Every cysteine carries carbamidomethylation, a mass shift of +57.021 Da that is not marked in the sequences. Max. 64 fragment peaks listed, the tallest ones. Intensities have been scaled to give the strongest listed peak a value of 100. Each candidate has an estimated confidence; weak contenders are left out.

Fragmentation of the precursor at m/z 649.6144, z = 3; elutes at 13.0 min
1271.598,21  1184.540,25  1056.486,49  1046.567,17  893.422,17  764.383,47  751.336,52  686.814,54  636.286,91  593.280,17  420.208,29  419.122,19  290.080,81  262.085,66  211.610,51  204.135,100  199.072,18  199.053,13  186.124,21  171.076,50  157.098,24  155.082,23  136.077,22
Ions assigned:
y2 +GK 204.135
y4 +TD 420.208
y6 +TD 636.286
y7 +K 764.383
y8 +E 893.422
y9 +Y 1056.486
y11 +GA 1184.540
y13++ +TS 686.814
y14++ +E 751.336
b2 +GV 157.098
y2-H2O 186.124
int(CE-CO) 262.085
int(CE) 290.080
int(CEE) 419.122
imm. Y 136.077
Shortlist:
1) GVCEETSGAYEKTDTDGK, 99%
Monoisotopic mass: 1945.8211 Da

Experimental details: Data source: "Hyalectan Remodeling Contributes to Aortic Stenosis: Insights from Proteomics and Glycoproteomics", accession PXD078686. Species sampled: Homo sapiens. Sample conditions: material: aortic valve leaflet; extract: 4 M guanidine hydrochloride extract (core matrisome), deglycosylated. The peptides result from digestion with trypsin. The peptide ions were fragmented by HCD; the mass spectrometer was Q Exactive HF.